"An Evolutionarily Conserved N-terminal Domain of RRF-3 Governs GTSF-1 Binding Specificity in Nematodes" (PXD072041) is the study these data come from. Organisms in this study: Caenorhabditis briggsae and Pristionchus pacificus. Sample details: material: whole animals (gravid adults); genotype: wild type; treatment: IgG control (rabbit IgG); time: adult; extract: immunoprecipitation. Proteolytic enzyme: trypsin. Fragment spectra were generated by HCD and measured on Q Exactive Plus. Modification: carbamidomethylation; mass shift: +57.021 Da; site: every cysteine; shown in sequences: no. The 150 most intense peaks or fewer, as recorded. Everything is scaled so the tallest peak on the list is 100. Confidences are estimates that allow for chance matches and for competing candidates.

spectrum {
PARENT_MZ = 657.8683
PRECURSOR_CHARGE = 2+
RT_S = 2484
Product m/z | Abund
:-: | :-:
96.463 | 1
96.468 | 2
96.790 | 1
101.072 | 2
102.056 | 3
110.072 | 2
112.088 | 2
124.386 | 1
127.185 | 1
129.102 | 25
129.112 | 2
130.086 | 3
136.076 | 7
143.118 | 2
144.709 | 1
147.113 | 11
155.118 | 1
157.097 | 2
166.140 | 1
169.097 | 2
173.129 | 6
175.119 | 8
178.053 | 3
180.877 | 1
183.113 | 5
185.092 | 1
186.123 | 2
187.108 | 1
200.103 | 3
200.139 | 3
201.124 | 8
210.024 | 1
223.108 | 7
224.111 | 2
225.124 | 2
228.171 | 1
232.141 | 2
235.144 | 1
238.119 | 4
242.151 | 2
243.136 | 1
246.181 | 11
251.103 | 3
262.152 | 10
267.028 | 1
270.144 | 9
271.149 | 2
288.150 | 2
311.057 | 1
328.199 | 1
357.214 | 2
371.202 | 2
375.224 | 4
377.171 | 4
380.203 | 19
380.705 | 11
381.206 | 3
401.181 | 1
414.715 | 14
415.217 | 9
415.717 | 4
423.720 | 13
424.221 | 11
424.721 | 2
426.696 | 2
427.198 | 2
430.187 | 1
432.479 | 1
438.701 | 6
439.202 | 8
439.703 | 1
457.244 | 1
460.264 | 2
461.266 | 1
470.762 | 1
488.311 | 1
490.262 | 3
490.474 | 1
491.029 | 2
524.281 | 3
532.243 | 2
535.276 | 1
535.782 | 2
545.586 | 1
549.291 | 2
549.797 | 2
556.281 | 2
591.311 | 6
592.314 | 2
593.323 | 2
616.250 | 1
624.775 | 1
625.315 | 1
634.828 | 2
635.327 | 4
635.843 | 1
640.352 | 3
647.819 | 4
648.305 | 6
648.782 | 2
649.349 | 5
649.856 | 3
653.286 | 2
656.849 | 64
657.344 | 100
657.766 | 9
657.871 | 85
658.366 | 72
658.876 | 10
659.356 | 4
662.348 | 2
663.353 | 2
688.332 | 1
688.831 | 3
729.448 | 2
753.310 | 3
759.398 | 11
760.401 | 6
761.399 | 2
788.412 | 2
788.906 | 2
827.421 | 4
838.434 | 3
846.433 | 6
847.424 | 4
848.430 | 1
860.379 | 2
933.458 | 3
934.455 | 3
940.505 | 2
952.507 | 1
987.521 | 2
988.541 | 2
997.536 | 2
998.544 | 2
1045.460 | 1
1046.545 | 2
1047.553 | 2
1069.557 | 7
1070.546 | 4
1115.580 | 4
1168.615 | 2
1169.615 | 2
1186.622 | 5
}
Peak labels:
147.113	y1
246.181	y2
375.224	y3
488.311	y4
729.448	y6
987.521	y8
1115.580	y9
1186.622	y10
200.139	b2
328.199	b3
457.244	b4
827.421	b7
940.505	b8
470.762	b8 2+
1069.557	b9
535.276	b9 2+
1168.615	b10
129.102	y1-H2O
130.086	y1-NH3
228.171	y2-H2O
357.214	y3-H2O
549.291	y9-H2O 2+
183.113	b2-NH3
649.349	p-NH3 2+
101.072	imm(Q)
102.056	imm(E)
549.797	y9-H2O 2+ isotope
649.856	p-NH3 2+ isotope
1169.615	b10 isotope
Peptide candidates:
1. KAQEEQIIEVK (prob. 0.99)
Bond coverage: 9 of 10
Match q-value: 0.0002